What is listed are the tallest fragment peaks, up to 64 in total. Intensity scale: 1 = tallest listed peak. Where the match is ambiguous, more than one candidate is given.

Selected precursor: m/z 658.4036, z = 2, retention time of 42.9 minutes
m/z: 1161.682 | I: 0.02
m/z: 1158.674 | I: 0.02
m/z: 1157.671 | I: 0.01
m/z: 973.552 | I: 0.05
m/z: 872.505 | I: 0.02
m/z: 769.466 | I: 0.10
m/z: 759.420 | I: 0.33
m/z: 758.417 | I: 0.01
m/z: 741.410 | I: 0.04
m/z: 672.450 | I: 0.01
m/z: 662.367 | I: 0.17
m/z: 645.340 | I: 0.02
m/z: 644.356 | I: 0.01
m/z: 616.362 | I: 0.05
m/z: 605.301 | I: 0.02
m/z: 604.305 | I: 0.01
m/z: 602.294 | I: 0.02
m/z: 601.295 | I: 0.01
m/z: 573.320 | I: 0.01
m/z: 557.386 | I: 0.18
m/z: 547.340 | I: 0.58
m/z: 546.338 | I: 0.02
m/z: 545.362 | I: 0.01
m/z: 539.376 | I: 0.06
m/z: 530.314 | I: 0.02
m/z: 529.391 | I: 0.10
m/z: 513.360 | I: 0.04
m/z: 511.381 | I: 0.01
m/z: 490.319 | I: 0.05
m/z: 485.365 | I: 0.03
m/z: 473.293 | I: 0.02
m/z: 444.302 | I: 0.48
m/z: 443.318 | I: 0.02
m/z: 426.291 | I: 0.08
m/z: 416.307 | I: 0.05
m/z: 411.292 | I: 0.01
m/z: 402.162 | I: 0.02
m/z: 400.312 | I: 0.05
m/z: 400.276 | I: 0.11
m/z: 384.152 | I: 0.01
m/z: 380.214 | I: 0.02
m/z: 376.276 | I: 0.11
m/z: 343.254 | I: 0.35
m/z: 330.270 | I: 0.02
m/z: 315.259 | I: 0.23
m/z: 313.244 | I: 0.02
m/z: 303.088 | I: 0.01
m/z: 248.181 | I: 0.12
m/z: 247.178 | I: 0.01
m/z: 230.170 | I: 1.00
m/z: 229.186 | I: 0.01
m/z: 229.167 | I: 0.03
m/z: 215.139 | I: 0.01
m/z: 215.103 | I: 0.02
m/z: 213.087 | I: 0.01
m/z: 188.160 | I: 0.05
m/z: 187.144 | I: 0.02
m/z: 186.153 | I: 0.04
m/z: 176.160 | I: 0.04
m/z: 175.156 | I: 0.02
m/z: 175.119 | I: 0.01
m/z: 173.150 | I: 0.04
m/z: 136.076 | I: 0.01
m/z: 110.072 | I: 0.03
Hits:
- [TMT6plex]-ITLPN[Deamidated]GNK[TMT6plex]	99%
PTMs: a TMT 6/10/11-plex tag on the N-terminus, deamidation on N5 and a TMT 6/10/11-plex tag on K8
Formula: C53[13C]8H104N12[15N]2O17
Theoretical neutral mass: 1314.7913 Da
Precursor mass error: +1.0 ppm
Intensity explained: 79%
Protein's organism: Plasmodium falciparum
Observed mass: 1314.793 Da
Identified fragments:
m/z 187.144: internal TL-CO
m/z 213.087: internal PN[Deamidated]
m/z 215.139: internal TL
m/z 230.170: tag ion
m/z 315.259: a_1
m/z 343.254: b_1
m/z 376.276: y_1
m/z 380.214: y_5++
m/z 384.152: internal PN[Deamidated]GN
m/z 416.307: a_2
m/z 426.291: b_2-H2O
m/z 444.302: b_2
m/z 473.293: y_2-NH3
m/z 490.319: y_2
m/z 529.391: a_3
m/z 530.314: y_3-NH3
m/z 539.376: b_3-H2O
m/z 547.340: y_3
m/z 557.386: b_3
m/z 644.356: y_4-H2O
m/z 645.340: y_4-NH3
m/z 662.367: y_4
m/z 759.420: y_5
m/z 769.466: b_5
m/z 872.505: y_6
m/z 973.552: y_7

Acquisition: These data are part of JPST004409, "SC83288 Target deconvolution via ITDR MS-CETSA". The sample originates from Plasmodium falciparum. Experimental condition: run type: fraction series; material: live cells; treatment: SC83288 dose series and vehicle (DMSO); thermal challenge temperature: 37 °C; TMT channels: 10-point SC83288 concentration range and DMSO; fraction: 8. Proteins were subjected to digestion with trypsin. Fragmentation was carried out by HCD, with Q Exactive as the instrument.